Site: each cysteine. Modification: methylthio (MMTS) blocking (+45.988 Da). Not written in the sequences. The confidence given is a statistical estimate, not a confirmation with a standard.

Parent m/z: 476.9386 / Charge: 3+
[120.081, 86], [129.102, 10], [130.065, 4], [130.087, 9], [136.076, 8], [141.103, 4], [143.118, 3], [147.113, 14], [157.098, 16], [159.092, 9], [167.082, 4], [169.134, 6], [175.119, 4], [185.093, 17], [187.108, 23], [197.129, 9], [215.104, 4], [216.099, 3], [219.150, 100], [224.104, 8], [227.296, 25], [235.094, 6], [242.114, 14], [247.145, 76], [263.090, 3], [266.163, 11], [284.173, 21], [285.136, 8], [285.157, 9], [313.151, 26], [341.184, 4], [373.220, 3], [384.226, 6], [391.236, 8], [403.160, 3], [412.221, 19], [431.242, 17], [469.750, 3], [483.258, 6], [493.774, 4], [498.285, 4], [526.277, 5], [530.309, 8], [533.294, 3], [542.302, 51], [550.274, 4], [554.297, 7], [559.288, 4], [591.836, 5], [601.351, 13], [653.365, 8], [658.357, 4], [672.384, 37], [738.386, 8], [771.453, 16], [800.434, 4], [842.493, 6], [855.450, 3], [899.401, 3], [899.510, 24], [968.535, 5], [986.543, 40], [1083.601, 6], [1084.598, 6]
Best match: VFVPSGAVAAVFHK [very high]
Mods: none; Precursor mass error: +1.0 ppm; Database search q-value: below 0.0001; Neutral mass: 1427.794 Da; Order not shown by the fragments: V1-F2, S5-G6
Fragment matches: imm(F) at 120.081, y1-H2O at 129.102, y1-NH3 at 130.087, y1 at 147.113, internal PS-CO at 157.098, internal PS-H2O at 167.082, internal VP-CO at 169.134, internal PS at 185.093, internal VP at 197.129, internal SGA at 216.099, a2 at 219.150, internal PSG-H2O at 224.104, internal PSG at 242.114, b2 at 247.145, y2-H2O at 266.163, y2 at 284.173, internal FH at 285.136, internal PSGA at 313.151, internal VPSG at 341.184, internal PSGAV at 412.221, y3 at 431.242, internal PSGAVA at 483.258, y10++ at 493.774, y4 at 530.309, y11-H2O++ at 533.294, y11++ at 542.302, y12++ at 591.836, y5 at 601.351, b7 at 658.357, y6 at 672.384, y7 at 771.453, y8 at 842.493, y10-H2O at 968.535, y10 at 986.543, y11 at 1083.601, y11 isotope at 1084.598

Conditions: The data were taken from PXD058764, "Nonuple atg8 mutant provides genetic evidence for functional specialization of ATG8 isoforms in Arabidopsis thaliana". The origin of the sample is Arabidopsis thaliana. Sample details: strain: Col-0; material: seedlings, 7-day-old; extract: streptavidin pull-down of biotinylated proteins, on-bead trypsin digest. Digestion was done with trypsin. Mass spectrometer Orbitrap Exploris 480, fragmentation HCD.